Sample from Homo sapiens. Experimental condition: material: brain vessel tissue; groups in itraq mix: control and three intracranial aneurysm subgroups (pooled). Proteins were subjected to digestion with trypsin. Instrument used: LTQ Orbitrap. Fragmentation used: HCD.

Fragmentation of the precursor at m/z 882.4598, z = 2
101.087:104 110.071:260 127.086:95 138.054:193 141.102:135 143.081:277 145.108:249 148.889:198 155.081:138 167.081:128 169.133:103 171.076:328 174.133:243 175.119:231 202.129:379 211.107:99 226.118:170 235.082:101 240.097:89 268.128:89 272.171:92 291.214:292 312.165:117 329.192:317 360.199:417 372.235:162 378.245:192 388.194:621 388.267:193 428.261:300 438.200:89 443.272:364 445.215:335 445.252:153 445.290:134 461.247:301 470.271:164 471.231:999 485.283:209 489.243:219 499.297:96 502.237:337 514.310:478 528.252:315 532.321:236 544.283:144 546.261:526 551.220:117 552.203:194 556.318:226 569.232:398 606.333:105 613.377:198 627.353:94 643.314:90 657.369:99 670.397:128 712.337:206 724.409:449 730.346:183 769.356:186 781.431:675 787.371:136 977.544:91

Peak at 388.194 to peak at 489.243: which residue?
The spacing of 101.049 matches threonine (T), whose residue mass is 101.048.

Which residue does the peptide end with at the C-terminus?
Residue: arginine (R).

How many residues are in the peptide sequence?
18 amino acid residues.

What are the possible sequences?
(itraq4)-GE(cam)TGPSGPVGPAGAVGPR
ID confidence: 0.90

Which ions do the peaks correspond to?
127.086 -> GP-CO internal, 145.108 -> cleaved tag, 155.081 -> GP internal, 174.133 -> a1, 175.119 -> y1, 202.129 -> b1, 226.118 -> GPA internal, 272.171 -> y2, 312.165 -> y3-NH3, 329.192 -> y3, 360.199 -> a2, 388.194 -> b2, 428.261 -> y4, 461.247 -> a3, 471.231 -> b3-H2O, 489.243 -> b3, 499.297 -> y5, 528.252 -> b4-H2O, 546.261 -> b4, 556.318 -> y6, 627.353 -> y7, 643.314 -> b5, 712.337 -> b6-H2O, 724.409 -> y8, 730.346 -> b6, 769.356 -> b7-H2O, 781.431 -> y9, 787.371 -> b7, 977.544 -> y11

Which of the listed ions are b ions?
b1, b2, b3, b4, b5, b6 and b7.